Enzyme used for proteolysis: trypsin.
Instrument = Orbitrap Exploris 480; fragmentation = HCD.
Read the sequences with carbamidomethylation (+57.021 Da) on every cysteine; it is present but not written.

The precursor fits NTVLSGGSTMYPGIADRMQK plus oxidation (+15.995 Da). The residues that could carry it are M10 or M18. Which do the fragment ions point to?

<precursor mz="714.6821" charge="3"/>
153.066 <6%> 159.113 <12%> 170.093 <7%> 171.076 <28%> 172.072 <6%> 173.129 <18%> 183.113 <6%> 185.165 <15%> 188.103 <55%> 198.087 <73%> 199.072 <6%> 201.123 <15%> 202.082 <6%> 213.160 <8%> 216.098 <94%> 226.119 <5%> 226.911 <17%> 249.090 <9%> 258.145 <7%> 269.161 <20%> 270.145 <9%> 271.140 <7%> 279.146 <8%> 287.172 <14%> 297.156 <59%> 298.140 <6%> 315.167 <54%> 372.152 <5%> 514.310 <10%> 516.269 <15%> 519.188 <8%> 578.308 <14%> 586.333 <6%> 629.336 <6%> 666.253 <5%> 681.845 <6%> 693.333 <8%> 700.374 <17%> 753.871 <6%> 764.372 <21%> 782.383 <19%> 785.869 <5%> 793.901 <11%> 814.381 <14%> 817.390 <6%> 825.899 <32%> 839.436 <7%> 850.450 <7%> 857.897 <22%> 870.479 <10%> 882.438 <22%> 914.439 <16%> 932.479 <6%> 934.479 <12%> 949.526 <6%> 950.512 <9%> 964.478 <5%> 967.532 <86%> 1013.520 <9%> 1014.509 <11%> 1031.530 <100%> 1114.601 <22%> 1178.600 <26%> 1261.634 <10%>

M18 fits y9^2 at 516.269, y6 at 764.372 and y9 at 1031.530; the alternative, M10, fails to. Modification site M18, peptide NTVLSGGSTMYPGIADRM[+15.9949]QK.

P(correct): 99%
Identified fragments:
| m/z | ion |
|---|---|
| 578.308 | y4 |
| 693.333 | y5 |
| 764.372 | y6 |
| 934.479 | y8 |
| 1031.530 | y9 |
| 516.269 | y9^2 |
| 785.869 | y14^2 |
| 814.381 | y15^2 |
| 857.897 | y16^2 |
| 914.439 | y17^2 |
| 216.098 | b2 |
| 315.167 | b3 |
| 258.145 | y2-NH3 |
| 514.310 | y4-CH4SO |
| 629.336 | y5-CH4SO |
| 700.374 | y6-CH4SO |
| 870.479 | y8-CH4SO |
| 967.532 | y9-CH4SO |
| 1013.520 | y9-H2O |
| 1261.634 | y11-CH4SO |
| 753.871 | y14-CH4SO^2 |
| 782.383 | y15-CH4SO^2 |
| 825.899 | y16-CH4SO^2 |
| 882.438 | y17-CH4SO^2 |
| 198.087 | b2-H2O |
| 199.072 | b2-NH3 |
| 297.156 | b3-H2O |
| 298.140 | b3-NH3 |
| 188.103 | a2 |
| 287.172 | a3 |
| 173.129 | internal TV-CO |
| 183.113 | internal TV-H2O |
| 185.165 | internal VL-CO |
| 201.123 | internal TV |
| 202.082 | internal SGG |
| 213.160 | internal VL |